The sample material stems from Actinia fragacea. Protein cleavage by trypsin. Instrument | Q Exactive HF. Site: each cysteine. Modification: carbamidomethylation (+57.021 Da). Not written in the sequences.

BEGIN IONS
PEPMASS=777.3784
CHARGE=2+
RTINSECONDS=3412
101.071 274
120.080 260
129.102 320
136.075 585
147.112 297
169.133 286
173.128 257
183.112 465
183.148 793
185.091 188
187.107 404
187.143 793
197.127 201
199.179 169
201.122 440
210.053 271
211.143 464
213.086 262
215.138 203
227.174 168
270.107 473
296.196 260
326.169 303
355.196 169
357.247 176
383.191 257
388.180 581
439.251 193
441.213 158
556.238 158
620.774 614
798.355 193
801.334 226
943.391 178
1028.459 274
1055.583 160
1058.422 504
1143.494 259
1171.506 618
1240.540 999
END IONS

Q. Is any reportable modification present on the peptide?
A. None.

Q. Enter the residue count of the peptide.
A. It contains 13 residues.

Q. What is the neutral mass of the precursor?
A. 1552.742 Da [(m/z − 1.00728) × 2].

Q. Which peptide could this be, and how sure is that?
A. VTLPDNLNDDYFK
Match confidence: 99%

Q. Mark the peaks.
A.
1240.540 y10
620.774 y10++
136.075 imm. Y
183.112 b2-H2O
201.122 b2
129.102 y1-H2O
326.169 int LPD
147.112 y1
1028.459 y8
120.080 imm. F
296.196 b3-H2O
1143.494 y9
173.128 a2
801.334 y6